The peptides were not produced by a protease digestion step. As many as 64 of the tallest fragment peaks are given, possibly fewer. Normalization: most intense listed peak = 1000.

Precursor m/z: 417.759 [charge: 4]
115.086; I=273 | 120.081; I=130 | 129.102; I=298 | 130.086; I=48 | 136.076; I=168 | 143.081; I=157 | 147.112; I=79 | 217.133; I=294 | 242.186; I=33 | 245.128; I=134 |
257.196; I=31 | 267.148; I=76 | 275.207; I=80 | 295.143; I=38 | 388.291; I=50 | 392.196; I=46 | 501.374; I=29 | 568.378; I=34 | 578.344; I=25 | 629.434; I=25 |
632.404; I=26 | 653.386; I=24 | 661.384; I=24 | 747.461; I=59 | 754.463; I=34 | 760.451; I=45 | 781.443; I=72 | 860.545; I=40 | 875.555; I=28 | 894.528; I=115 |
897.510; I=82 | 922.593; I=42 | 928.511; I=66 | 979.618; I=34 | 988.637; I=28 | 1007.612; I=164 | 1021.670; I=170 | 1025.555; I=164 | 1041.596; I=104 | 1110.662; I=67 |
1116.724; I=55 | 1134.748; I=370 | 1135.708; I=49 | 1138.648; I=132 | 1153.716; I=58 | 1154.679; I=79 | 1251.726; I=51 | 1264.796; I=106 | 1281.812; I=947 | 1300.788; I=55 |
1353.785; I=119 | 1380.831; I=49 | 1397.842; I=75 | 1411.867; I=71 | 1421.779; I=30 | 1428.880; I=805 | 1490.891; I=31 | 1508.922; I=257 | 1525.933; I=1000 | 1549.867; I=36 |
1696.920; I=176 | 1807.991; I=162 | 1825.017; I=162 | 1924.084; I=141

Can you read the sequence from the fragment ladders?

In neutral form, the 4+ precursor at m/z 417.759 has a mass of 1667.007 Da.

The y ladder begins at 19.018 (water plus a proton) and is read from the C-terminus:
y1 147.112: +128.094 = K
y2 275.207: +128.095 = K
y3 388.291: +113.084 = L/I
y4 501.374: +113.083 = L/I
y5 629.434: +128.060 = Q
y7 922.593: +293.159 = a gap (could be H + R, in either order)
y8 1021.670: +99.077 = V
y9 1134.748: +113.078 = L/I
y10 1281.812: +147.064 = F
y11 1428.880: +147.068 = F
y12 1525.933: +97.053 = P
Going from the last y ion to the whole peptide (MH+): 142.08 = maybe A + A

Sequence with mass gaps: <142.08>PFFLV<293.159>QLLKK. I and L are not distinguished.

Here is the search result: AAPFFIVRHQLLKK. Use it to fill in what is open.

142.08 = AA (calculated 142.074)
293.159 = RH (calculated 293.160)
Whole peptide: calculated 1667.004 Da, measured 1667.007.

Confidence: very strong
Matched peaks:
147.112,y1
275.207,y2
388.291,y3
501.374,y4
629.434,y5
922.593,y7
1021.670,y8
1134.748,y9
1281.812,y10
1428.880,y11
1525.933,y12
143.081,b2
129.102,y1-H2O
130.086,y1-NH3
257.196,y2-H2O
1264.796,y10-NH3
115.086,a2
217.133,int(PF-CO)
242.186,int(LK)
245.128,int(PF)
267.148,int(FF-CO)
295.143,int(FF)
392.196,int(PFF)
760.451,int(PFFIVR)
120.081,F immonium